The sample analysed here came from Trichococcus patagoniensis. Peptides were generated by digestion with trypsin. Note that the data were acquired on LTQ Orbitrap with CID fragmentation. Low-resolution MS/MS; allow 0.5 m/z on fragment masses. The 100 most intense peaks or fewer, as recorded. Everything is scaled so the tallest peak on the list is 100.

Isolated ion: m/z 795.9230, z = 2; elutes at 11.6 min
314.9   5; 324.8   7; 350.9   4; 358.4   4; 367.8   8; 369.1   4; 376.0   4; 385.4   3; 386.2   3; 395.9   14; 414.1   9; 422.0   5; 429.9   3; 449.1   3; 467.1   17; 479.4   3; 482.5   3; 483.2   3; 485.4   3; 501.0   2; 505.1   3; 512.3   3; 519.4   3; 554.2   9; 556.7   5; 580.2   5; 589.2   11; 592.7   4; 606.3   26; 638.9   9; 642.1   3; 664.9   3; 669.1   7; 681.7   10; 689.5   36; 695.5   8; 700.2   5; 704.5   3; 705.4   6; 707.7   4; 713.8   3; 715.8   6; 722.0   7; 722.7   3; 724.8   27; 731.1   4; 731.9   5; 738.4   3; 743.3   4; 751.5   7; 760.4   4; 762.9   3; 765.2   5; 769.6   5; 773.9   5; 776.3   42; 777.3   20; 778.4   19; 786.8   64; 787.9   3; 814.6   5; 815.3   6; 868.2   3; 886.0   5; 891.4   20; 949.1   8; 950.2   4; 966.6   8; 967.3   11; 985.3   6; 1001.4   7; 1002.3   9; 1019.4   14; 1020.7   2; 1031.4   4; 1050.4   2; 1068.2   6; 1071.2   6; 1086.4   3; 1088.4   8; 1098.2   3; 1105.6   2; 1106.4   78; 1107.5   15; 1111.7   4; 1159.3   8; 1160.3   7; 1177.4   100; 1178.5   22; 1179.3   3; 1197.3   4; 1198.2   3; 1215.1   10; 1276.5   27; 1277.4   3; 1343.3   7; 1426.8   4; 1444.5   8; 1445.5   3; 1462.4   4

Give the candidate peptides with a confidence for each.
#1 AAATVASQDAVTEKTK, very high

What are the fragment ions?
y11: 1177.4
y10: 1106.4
precursor-H2O++: 786.8
y7: 776.3
y13++: 689.5
y12: 1276.5
y14++: 724.8
y5: 606.3
y11 iso1: 1178.5
y7 iso1: 777.3
y8: 891.4
b6-H2O: 467.1
y10 iso1: 1107.5
b5-H2O: 395.9
y9: 1019.4
b11-H2O: 967.3
y5-NH3 or y11++: 589.2
b7-H2O: 554.2
y9-NH3: 1002.3
b5: 414.1
y12++: 638.9
b15: 1444.5
y10-H2O: 1088.4
y9-H2O: 1001.4
b9: 815.3
b11: 985.3
y6: 705.4
b4: 314.9
b8: 700.2
y4: 505.1
b10-H2O: 868.2
y12 iso1: 1277.4
b12: 1086.4
b15 iso1: 1445.5